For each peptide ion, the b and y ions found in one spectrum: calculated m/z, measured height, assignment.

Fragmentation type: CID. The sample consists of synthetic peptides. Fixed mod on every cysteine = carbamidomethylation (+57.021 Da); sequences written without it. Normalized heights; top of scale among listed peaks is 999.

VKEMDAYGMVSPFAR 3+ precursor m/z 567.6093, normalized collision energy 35
175.119 20 y1
179.110 2 b3++
197.116 4 y3++
228.171 21 b2
245.642 175 y4++
246.156 175 y2
289.158 183 y5++
302.144 6 b5++
337.663 1 b6++
338.692 80 y6++
357.213 15 b3
393.224 68 y3
404.213 55 y7++
419.194 43 b7++
432.723 48 y8++
447.705 44 b8++
488.254 81 b4
490.277 547 y4
513.225 218 b9++
514.255 88 y9++
562.759 4 b10++
577.309 999 y5
603.281 40 b5
606.275 276 b11++
607.287 81 y11++
654.802 25 b12++
674.318 80 b6
676.378 375 y6
737.329 76 y13++
763.855 26 b14++
801.376 12 y14++
807.418 46 y7
837.381 96 b7
864.440 41 y8
894.403 84 b8
1025.443 140 b9
1027.503 40 y9
1098.540 14 y10
1124.511 62 b10
1211.543 36 b11
1213.567 7 y11

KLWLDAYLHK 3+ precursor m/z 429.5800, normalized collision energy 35
142.589 2 y2++
147.113 44 y1
199.132 19 y3++
242.186 27 b2
271.178 19 b4++
280.663 131 y4++
284.172 78 y2
316.182 999 y5++
328.692 31 b5++
364.211 11 b6++
373.695 91 y6++
397.256 405 y3
428.266 1 b3
445.742 7 b7++
502.284 4 b8++
523.277 361 y8++
541.350 87 b4
560.319 300 y4
570.814 179 b9++
579.819 696 y9++
631.356 163 y5
656.377 369 b5
727.414 139 b6
746.383 135 y6
859.467 86 y7
890.477 25 b7
1003.561 22 b8
1045.547 2 y8

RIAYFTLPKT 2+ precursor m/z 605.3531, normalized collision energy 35
248.160 20 y2
270.192 2 b2
280.176 1 y5++
326.184 1 b5++
341.230 7 b3
345.213 245 y3
353.710 3 y6++
376.708 4 b6++
433.250 10 b7++
435.242 1 y7++
458.297 28 y4
481.777 12 b8++
504.293 29 b4
527.303 6 y9++
545.824 56 b9++
559.345 22 y5
651.361 33 b5
706.413 13 y6
752.409 75 b6
865.493 999 b7
869.477 4 y7
940.514 4 y8
962.546 9 b8
1053.598 7 y9
1090.641 9 b9

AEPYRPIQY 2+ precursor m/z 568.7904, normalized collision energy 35
182.081 13 y1
201.087 29 b2
298.140 1 b3
309.156 1 b5++
310.140 11 y2
414.224 1 b7++
420.224 1 y6++
461.203 3 b4
468.751 999 y7++
478.253 126 b8++
520.277 25 y4
533.272 3 y8++
617.304 26 b5
676.378 12 y5
714.357 1 b6
827.441 21 b7
839.441 6 y6
936.494 116 y7
955.500 22 b8